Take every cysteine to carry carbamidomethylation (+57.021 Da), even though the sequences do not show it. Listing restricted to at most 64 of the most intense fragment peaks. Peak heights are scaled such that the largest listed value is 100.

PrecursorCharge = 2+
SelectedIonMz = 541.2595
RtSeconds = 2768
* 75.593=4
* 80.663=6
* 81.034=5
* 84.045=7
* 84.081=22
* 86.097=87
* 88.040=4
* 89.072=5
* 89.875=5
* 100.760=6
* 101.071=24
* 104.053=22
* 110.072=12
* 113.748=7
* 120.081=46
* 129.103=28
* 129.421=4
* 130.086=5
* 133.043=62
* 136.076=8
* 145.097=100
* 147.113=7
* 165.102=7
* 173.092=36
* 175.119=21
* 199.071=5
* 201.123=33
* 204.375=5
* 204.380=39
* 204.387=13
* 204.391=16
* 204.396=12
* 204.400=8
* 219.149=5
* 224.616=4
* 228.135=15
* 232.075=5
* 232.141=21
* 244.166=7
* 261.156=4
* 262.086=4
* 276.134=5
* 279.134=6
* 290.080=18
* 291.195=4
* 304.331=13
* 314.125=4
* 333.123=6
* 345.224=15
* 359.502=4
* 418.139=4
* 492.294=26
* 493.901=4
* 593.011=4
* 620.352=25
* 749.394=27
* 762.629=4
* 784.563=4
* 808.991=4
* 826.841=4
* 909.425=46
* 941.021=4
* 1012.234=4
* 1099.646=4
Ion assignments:
- 175.12: y_1 +R
- 232.14: y_2 +G
- 345.22: y_3 +L
- 492.29: y_4 +F
- 620.35: y_5 +Q
- 749.39: y_6 +E
- 909.43: y_7 +C
- 173.09: b_2 +TA
- 333.12: b_3 +C
- 145.10: a_2
- 232.08: internal AC
- 262.09: internal CE-CO
- 276.13: internal QF
- 290.08: internal CE
- 418.14: internal CEQ
- 84.05: immonium E-H2O
- 86.10: immonium L/I
- 101.07: immonium Q
- 120.08: immonium F
- 133.04: immonium C(cam)
Call: TACEQFLGR (prob. 99%)
Chemical formula: C45H72N14O15S; Theoretical neutral mass: 1080.5022 Da; Backbone bonds with an ion: 7 of 8; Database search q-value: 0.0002; Measured neutral mass: 1080.504 Da; Stretches of unproven order: T1-A2

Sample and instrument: Digestion was done with trypsin. Instrument used: Q Exactive.